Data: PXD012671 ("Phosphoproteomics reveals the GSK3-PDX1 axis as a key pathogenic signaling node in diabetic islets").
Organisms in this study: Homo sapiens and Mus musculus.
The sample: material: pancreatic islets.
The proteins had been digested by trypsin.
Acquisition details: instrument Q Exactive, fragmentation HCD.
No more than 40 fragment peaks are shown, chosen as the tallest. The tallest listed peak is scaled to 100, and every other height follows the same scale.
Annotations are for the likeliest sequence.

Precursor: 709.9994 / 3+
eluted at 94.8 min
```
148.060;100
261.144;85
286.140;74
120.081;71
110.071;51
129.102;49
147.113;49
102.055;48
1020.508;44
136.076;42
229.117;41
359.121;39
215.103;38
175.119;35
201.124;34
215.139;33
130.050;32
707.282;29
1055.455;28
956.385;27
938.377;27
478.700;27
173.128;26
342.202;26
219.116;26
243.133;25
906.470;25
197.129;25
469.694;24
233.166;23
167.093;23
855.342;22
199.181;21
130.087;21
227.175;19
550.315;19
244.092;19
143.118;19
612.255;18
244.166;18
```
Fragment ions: 102.055: immonium E, 110.071: immonium H, 130.050: y1-H2O, 148.060: y1, 243.133: y2-H2O, 244.092: internal AGD, 261.144: y2, 286.140: internal VGE, 342.202: internal DLL, 359.121: internal GEGD, 469.694: b9-H2O++, 478.700: b9++, 612.255: b5, 707.282: b14++, 855.342: b8, 938.377: b9-H2O, 956.385: b9, 1055.455: b10
Plausible peptides:
* SVHC(cam)QAGDTVGEGDLLVELE, very likely, 90%
Chemical formula: C88H142N24O35S
Calculated monoisotopic mass: 2126.9790 Da
Matched intensity: 50%
Protein: Propionyl-CoA carboxylase alpha chain, mitochondrial (PCCA, P05165)
Position in protein: 709-728
Neutral mass: 2126.976 Da
Residues the ladder does not order: S1-Q5, A6-D8, G11-D14, L15-E18